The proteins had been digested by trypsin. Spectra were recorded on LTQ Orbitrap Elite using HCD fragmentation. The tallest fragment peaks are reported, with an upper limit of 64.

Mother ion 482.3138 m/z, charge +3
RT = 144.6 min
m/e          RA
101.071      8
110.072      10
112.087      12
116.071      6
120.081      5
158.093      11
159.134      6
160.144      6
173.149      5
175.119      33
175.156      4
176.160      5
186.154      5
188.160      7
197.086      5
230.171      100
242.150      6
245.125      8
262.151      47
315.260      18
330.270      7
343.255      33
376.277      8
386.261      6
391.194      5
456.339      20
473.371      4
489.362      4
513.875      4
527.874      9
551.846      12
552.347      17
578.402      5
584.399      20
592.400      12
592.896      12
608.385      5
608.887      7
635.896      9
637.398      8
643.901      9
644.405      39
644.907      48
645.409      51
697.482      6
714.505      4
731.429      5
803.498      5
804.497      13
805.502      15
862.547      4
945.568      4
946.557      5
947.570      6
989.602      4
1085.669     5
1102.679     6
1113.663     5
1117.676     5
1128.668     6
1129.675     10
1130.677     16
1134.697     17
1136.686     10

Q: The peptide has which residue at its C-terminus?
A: Arginine, i.e. R.

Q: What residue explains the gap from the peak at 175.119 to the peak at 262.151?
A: The interval measures 87.032 and matches serine (S), residue mass 87.032.

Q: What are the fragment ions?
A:
230.171: intact tag
262.151: y2
343.255: b1
175.119: y1
584.399: b3
456.339: b2
315.260: a1
592.896: b6++ M+1
112.087: Imm-R-NH3
592.400: b6++
551.846: y7++
158.093: y1-NH3
527.874: b5++
245.125: y2-NH3
101.071: Imm-Q
697.482: b4
1102.679: y7
391.194: y3
731.429: y4-NH3
989.602: y6

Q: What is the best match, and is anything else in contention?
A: [TMT6plex]-ILQLK[TMT6plex]ESR
How sure: near certain, 99%

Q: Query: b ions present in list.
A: b1, b2, b3, b4, b5 and b6.

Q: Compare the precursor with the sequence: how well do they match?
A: Taking 482.3132 as the calculated m/z, the error equals +1.2 ppm.